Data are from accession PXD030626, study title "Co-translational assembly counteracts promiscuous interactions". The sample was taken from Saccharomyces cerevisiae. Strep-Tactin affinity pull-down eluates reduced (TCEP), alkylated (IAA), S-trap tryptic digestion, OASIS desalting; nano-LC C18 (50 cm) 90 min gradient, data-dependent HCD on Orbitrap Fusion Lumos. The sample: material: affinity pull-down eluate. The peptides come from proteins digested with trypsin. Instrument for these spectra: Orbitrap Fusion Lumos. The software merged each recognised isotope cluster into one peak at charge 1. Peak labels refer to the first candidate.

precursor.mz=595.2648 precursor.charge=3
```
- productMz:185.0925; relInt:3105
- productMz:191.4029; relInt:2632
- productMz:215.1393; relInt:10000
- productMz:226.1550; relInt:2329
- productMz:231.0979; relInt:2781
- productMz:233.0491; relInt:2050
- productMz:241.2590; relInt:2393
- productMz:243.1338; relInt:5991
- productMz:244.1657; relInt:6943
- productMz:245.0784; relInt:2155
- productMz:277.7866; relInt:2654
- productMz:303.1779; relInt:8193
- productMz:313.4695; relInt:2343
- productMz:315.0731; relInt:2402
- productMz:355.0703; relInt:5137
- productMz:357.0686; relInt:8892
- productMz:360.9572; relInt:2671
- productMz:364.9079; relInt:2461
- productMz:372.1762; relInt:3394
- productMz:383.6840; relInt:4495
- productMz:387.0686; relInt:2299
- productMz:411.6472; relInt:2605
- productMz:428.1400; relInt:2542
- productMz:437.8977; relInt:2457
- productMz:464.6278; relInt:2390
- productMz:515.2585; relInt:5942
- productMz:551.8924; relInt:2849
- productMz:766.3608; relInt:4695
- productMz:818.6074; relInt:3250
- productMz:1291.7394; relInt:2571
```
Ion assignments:
303.1779 → y2 +QR
515.2585 → y4 +PD
766.3608 → y6 +HN
383.6840 → y6^2+
231.0979 → b2 +ET
Possible peptides: {"ETNNNTMNVHNPDQR": "very likely, 90%"}
Modified residues: none; Molecular formula: C69H110N26O28S; Backbone bonds with an ion: 4 of 14; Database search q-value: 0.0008; Protein's organism: Saccharomyces cerevisiae; Measured neutral mass: 1782.773 Da; Residues whose order the peaks leave open: E1-T2, N3-V9, H10-N11, P12-D13, Q14-R15